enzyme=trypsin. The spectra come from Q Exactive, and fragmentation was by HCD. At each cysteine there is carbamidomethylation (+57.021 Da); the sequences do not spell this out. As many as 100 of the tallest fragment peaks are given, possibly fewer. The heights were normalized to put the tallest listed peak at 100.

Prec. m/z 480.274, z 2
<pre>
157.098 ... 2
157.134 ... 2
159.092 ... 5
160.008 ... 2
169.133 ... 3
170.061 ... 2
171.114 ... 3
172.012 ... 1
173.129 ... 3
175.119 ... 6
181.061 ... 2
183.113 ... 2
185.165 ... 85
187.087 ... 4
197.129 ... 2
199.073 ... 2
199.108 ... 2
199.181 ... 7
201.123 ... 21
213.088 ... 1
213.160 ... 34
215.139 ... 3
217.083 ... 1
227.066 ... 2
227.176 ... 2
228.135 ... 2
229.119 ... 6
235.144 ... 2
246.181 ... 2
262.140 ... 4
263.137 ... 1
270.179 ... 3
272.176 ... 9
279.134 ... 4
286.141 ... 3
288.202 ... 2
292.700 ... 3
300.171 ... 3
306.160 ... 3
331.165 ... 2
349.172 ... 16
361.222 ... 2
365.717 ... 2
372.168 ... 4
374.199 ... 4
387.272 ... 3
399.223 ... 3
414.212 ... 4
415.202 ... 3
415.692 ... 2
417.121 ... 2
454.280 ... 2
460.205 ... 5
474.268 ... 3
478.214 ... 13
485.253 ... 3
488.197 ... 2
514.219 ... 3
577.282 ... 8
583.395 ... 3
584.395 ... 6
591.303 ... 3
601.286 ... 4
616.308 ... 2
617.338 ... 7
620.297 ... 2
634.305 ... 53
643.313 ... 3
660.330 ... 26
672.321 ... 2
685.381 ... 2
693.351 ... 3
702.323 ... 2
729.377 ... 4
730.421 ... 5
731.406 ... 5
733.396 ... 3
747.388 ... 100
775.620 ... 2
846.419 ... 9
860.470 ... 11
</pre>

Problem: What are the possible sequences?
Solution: VIIGVESDK
Confidence: 99%

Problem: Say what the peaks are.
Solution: y7 = 747.388, a2 = 185.165, y6 = 634.305, b2 = 213.160, internal-VE-CO = 201.123, y3 = 349.172, y4 = 478.214, y8 = 860.470, y5 = 577.282, internal-II-CO = 199.181, internal-VE = 229.119, y4-H2O = 460.205, y2 = 262.140, y7-H2O = 729.377, y7++ = 374.199, internal-IGVE = 399.223, internal-IG = 171.114, internal-GVE = 286.141, internal-GV = 157.098, internal-ES-H2O = 199.073, internal-II = 227.176, y3-H2O = 331.165, internal-ES = 217.083

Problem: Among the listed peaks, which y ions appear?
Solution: y2, y3, y4, y5, y6, y7 and y8.

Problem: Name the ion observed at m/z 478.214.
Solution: m/z 478.214 = y4; the last 4 residues (ESDK), charge 1+.

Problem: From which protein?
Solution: Phosphoribosylformylglycinamidine synthase subunit PurL (purL, O67691), residues 678 to 686.

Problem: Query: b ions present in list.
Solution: b2.